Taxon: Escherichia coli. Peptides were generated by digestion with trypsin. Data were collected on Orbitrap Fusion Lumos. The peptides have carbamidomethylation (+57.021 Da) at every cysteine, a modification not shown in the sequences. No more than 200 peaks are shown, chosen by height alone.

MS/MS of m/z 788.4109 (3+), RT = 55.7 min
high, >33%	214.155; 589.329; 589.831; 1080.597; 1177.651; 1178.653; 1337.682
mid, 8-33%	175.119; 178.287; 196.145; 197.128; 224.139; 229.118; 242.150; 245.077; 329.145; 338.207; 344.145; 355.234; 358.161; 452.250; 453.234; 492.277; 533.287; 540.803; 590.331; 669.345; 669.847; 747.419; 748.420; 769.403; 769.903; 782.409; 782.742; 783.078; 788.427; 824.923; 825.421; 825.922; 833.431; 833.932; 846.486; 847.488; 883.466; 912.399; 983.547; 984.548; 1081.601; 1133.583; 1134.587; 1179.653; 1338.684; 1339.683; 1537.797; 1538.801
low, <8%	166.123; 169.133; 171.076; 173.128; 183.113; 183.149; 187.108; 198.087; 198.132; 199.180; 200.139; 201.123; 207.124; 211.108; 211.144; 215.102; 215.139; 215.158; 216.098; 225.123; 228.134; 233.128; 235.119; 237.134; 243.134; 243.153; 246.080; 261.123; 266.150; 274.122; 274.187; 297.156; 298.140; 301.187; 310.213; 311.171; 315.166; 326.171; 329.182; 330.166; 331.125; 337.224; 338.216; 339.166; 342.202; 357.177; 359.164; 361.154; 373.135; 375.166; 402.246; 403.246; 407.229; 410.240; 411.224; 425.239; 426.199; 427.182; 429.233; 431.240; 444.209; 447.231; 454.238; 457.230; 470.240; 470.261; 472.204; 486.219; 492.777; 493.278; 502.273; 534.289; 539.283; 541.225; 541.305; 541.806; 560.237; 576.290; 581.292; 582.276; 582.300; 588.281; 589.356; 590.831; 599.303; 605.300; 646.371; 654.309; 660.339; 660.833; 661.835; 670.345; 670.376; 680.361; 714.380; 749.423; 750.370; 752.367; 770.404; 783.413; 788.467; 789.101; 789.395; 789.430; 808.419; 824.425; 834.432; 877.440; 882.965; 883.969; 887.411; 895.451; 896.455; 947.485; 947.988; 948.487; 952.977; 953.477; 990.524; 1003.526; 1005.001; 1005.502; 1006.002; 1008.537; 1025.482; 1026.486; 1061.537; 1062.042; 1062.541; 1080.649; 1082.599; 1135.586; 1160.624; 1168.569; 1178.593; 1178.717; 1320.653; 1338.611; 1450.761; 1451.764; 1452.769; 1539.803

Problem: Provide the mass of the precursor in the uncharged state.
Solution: Evaluating 3 × (m/z − 1.00728) gives 2362.211 Da.

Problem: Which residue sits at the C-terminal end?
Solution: Arginine, written R.

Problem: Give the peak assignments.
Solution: y1 at 175.119 | y2 at 274.187 | y3 at 402.246 | y4 at 533.287 | y5 at 646.371 | y6 at 747.419 | y7 at 846.486 | y8 at 983.547 | y8 2+ at 492.277 | y9 at 1080.597 | y9 2+ at 540.803 | y10 at 1177.651 | y10 2+ at 589.329 | y11 at 1337.682 | y11 2+ at 669.345 | y12 at 1450.761 | y13 at 1537.797 | y13 2+ at 769.403 | y14 2+ at 833.431 | y15 2+ at 882.965 | y16 2+ at 947.485 | y17 2+ at 1005.001 | y18 2+ at 1061.537 | b2 at 242.150 | b3 at 355.234 | b4 at 470.261 | b5 at 599.303 | y10-NH3 at 1160.624 | y11-NH3 at 1320.653 | y11-H2O 2+ at 660.339 | y11-NH3 2+ at 660.833 | y14-H2O 2+ at 824.425 | y14-NH3 2+ at 824.923 | b2-H2O at 224.139 | b2-NH3 at 225.123 | b3-H2O at 337.224 | b3-NH3 at 338.207 | b4-H2O at 452.250 | b4-NH3 at 453.234 | b5-H2O at 581.292 | b5-NH3 at 582.276 | b6-H2O at 680.361 | b7-H2O at 808.419 | b8-H2O at 895.451 | b9-H2O at 1008.537 | b10-H2O at 1168.569 | b13-H2O 2+ at 750.370 | a2 at 214.155 | p-H2O 3+ at 782.409 | SI-CO internal at 173.128 | SI-H2O internal at 183.113 | TI-H2O internal at 197.128 | QS-H2O internal at 198.087 | VQ-CO internal at 200.139 | SI internal at 201.123 | PH-CO internal at 207.124 | TI internal at 215.139 | QS internal at 216.098 | VQ internal at 228.134 | LD internal at 229.118 | PH internal at 235.119 | HV internal at 237.134 | DE internal at 245.077 | IC internal at 274.122 | VQS-H2O internal at 297.156 | QSI-H2O internal at 311.171 | VQS internal at 315.166 | QSI internal at 329.182 | EVQ-H2O internal at 339.166 | LLD internal at 342.202 | DEV internal at 344.145 | EVQ internal at 357.177 | LDE internal at 358.161 | SIC internal at 361.154 | PPHV internal at 431.240 | EVQS internal at 444.209 | LDEV internal at 457.230 | DEVQ internal at 472.204 | TI-H2O internal 13C at 198.132 | a2 13C at 215.158 | b2 13C at 243.153 | DE internal 13C at 246.080 | LDE internal 13C at 359.164 | y3 13C at 403.246 | b4-NH3 13C at 454.238 | y8 2+ 13C at 492.777 | y8 2+ 13C2 at 493.278 | y4 13C at 534.289 | y9 2+ 13C at 541.305 | y9 2+ 13C2 at 541.806 | b5-H2O 13C at 582.300 | y10 2+ 13C at 589.831 | y10 2+ 13C2 at 590.331 | y10 2+ 13C3 at 590.831 | y11 2+ 13C at 669.847 | y11 2+ 13C2 at 670.345 | y6 13C at 748.420 | y6 13C2 at 749.423 | y13 2+ 13C at 769.903 | y13 2+ 13C2 at 770.404 | p-H2O 3+ 13C at 782.742 | p-H2O 3+ 13C2 at 783.078 | p-H2O 3+ 13C3 at 783.413 | y14-NH3 2+ 13C at 825.421 | y14-NH3 2+ 13C2 at 825.922 | y14 2+ 13C at 833.932 | y14 2+ 13C2 at 834.432 | y7 13C at 847.488 | y15 2+ 13C at 883.466 | y15 2+ 13C2 at 883.969 | b8-H2O 13C at 896.455 | y16 2+ 13C at 947.988 | y16 2+ 13C2 at 948.487 | y8 13C at 984.548 | y17 2+ 13C at 1005.502 | y17 2+ 13C2 at 1006.002 | y18 2+ 13C at 1062.042 | y18 2+ 13C2 at 1062.541 | y9 13C at 1081.601 | y9 13C2 at 1082.599 | y10 13C at 1178.653 | y10 13C2 at 1179.653 | y11 13C at 1338.684 | y11 13C2 at 1339.683 | y12 13C at 1451.764 | y12 13C2 at 1452.769 | y13 13C at 1538.801 | y13 13C2 at 1539.803

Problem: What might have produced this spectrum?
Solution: QLLDEVQSICPPHVTIMQVR
Certainty: 0.99

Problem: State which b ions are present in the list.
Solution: b2, b3, b4 and b5.

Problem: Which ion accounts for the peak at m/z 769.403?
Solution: What appears at m/z 769.403 is y13 2+, namely the last 13 residues (SICPPHVTIMQVR), charge 2+.